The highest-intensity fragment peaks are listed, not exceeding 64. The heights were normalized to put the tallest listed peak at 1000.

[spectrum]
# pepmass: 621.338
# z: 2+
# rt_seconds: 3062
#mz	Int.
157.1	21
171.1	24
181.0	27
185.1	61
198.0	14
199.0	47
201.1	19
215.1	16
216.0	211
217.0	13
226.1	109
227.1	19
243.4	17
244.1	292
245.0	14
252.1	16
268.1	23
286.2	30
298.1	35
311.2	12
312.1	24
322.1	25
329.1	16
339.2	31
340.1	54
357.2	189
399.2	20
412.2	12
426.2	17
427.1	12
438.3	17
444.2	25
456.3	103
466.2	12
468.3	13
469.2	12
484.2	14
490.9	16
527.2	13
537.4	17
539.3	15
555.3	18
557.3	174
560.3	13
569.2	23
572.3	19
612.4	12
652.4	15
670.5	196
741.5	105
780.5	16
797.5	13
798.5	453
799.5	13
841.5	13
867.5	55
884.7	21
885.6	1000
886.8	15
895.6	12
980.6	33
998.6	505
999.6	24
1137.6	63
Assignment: NELSGALTGLTR(+10) [0.99]
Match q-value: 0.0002 | Protein match: Threonine--tRNA ligase 1, cytoplasmic (TARS1, P26639) | Location: 443-454 | Taxon: Homo sapiens | Order taken from the database: N1-E2
Peaks accounted for: 185.1: y1, 216.0: a2, 226.1: b2-H2O, 244.1: b2, 268.1: y2-H2O, 286.2: y2, 339.2: b3-H2O, 340.1: b3-NH3, 357.2: b3, 399.2: y3, 444.2: b4, 456.3: y4, 557.3: y5, 670.5: y6, 741.5: y7, 798.5: y8, 799.5: y8 13C, 867.5: y9-H2O, 885.6: y9, 980.6: y10-H2O, 998.6: y10, 999.6: y10 13C

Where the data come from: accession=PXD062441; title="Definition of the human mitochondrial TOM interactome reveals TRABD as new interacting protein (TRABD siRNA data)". The specimen is from Homo sapiens. Recorded for this sample: strain: HEK293 Flp-In T-REx; material: whole cell lysate; medium: SILAC DMEM high glucose with 10% dialyzed FBS; time: 72 h after siRNA transfection; silac mix: TRABD siRNA versus non-targeting siRNA. Enzymatic digestion was performed using trypsin. Mass spectrometer Orbitrap Ascend, fragmentation HCD. Fragment m/z values are accurate only to about 0.5.